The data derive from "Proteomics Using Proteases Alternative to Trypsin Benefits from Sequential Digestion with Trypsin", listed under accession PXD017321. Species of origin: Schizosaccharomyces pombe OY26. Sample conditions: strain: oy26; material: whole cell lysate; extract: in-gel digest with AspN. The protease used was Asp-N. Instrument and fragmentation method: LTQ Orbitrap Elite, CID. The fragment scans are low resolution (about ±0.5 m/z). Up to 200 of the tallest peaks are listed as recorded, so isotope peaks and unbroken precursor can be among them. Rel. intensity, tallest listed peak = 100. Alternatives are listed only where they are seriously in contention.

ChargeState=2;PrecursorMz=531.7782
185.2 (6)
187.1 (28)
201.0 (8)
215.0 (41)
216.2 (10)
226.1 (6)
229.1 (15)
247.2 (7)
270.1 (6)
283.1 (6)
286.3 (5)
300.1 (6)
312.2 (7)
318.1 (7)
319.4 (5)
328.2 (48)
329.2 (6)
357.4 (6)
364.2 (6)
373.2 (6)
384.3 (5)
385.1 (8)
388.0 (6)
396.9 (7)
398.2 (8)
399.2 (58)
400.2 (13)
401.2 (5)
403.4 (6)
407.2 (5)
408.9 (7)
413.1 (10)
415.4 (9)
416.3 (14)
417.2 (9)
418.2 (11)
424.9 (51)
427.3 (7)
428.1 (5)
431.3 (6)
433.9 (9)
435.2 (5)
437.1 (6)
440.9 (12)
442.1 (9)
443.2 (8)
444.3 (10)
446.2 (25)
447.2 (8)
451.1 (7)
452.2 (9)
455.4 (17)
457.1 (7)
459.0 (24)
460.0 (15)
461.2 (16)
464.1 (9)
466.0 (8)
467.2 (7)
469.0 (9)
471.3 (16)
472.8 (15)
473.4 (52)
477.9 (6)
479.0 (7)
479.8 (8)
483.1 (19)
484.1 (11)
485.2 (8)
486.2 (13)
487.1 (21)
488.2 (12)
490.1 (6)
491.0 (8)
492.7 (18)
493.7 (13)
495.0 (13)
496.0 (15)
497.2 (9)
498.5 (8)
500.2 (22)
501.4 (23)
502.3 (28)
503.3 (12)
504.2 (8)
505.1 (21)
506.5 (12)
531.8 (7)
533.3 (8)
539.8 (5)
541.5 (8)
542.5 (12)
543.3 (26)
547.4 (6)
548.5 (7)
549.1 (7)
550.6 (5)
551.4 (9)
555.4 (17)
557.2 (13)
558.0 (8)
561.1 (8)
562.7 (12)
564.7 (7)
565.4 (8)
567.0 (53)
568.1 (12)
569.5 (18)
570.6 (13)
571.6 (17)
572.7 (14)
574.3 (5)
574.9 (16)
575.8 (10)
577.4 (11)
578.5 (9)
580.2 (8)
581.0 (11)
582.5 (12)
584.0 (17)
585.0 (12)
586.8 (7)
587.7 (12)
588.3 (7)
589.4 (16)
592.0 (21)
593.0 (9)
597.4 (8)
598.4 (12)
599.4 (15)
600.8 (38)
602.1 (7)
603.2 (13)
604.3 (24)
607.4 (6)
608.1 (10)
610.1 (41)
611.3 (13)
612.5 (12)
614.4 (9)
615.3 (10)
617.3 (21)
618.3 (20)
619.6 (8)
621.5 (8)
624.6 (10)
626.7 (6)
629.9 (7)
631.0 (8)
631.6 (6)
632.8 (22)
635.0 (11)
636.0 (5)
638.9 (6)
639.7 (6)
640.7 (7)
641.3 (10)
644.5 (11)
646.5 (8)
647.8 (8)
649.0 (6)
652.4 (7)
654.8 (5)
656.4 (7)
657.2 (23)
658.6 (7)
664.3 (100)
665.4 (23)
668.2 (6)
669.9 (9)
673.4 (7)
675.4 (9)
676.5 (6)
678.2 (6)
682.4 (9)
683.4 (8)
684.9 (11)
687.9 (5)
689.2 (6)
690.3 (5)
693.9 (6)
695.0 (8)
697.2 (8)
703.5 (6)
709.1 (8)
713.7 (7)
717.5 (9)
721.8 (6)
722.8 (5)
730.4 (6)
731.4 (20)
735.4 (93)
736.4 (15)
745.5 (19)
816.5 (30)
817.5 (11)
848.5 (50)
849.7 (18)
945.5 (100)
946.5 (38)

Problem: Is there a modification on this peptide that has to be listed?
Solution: The answer is no.

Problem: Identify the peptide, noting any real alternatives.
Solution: {"DVLAMSKAEV": "good"}

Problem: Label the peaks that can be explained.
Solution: 187.1 a2 | 215.0 b2 | 229.1 y2-H2O | 247.2 y2 | 318.1 y3 | 328.2 b3 | 399.2 b4 | 400.2 b4 13C | 424.9 y8++ | 446.2 y4 | 447.2 y4 13C | 473.4 b9++ | 617.3 b6 | 664.3 y6 | 665.4 y6 13C | 735.4 y7 | 736.4 y7 13C | 745.5 b7 | 816.5 b8 | 817.5 b8 13C | 848.5 y8 | 849.7 y8 13C | 945.5 b9 | 946.5 b9 13C

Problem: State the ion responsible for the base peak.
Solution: m/z: 664.3 | Ion: y6 | Description: the last 6 residues (MSKAEV), charge 1+